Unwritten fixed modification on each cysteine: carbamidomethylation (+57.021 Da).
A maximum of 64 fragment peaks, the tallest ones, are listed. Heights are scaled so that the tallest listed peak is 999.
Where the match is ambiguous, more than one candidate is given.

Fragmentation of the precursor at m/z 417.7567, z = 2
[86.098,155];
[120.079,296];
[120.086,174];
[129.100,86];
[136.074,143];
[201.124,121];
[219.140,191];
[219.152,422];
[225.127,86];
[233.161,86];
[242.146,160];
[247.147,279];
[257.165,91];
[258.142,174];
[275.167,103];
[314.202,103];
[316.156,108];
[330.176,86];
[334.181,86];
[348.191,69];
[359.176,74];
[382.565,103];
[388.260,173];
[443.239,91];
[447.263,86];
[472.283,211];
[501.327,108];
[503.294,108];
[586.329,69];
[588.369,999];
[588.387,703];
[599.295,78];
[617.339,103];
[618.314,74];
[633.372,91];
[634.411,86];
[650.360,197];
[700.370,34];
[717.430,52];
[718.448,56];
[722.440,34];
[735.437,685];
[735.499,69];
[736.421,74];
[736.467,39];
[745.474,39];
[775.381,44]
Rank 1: VFSLLQK
Certainty: probable, 95%
Formula: C40H67N9O10
Error: -2.7 ppm
Matched intensity: 50%
Bonds covered: 5 of 6
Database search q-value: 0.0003
Source protein: HEAT repeat-containing protein 1 (HEATR1, Q9H583)
Position in protein: 729-735
Protein's organism: Homo sapiens
Precursor neutral mass: 833.499 Da
Peak annotations:
| m/z | ion |
|---|---|
| 275.167 | y2 |
| 388.260 | y3 |
| 588.369 | y5 |
| 735.437 | y6 |
| 247.147 | b2 |
| 334.181 | b3 |
| 447.263 | b4 |
| 257.165 | y2-H2O |
| 258.142 | y2-NH3 |
| 717.430 | y6-H2O |
| 219.152 | a2 |
| 201.124 | internal SL |
| 86.098 | immonium L/I |
| 120.079 | immonium F |

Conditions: Species: Homo sapiens. The sample: strain: 201B7 induced pluripotent stem cell line (passage 32); material: cell lysate tryptic digest. Enzyme: trypsin. The mass spectrometer used for acquisition was TripleTOF 5600.